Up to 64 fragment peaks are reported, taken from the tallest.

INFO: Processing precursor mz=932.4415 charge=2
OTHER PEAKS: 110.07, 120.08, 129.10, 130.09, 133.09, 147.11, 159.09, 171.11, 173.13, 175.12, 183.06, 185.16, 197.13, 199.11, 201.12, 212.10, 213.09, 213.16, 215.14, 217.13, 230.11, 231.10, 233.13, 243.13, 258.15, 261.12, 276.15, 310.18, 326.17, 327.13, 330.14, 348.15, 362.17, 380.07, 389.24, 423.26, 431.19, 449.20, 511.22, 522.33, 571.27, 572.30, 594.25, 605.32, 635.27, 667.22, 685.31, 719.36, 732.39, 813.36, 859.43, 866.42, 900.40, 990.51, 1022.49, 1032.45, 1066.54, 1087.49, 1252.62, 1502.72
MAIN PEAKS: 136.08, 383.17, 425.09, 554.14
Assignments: 147.11 -> y1, 276.15 -> y2, 389.24 -> y3, 605.32 -> y5, 719.36 -> y6, 866.42 -> y7, 1066.54 -> y9, 1252.62 -> y10, 1502.72 -> y12, 199.11 -> b2, 362.17 -> b3, 449.20 -> b4, 129.10 -> y1-H2O, 130.09 -> y1-NH3, 258.15 -> y2-H2O, 431.19 -> b4-H2O, 594.25 -> b5-H2O, 171.11 -> a2, 348.15 -> int PYS, 120.08 -> F immonium, 136.08 -> Y immonium, 159.09 -> W immonium
Leading candidate: TPYSYWTVFNSEIEK
Certainty: 99%
Elemental formula: C88H122N18O27; Precursor mass error: -2.3 ppm; Explained intensity: 36%; Bonds covered: 11 of 14; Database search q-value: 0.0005

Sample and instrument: Organisms in this study: Spodoptera frugiperda and Trichoplusia ni. Proteins were proteolysed with trypsin. Peaks come from MaxQuant's processed lists, in which most multiply charged fragments are given as 1+.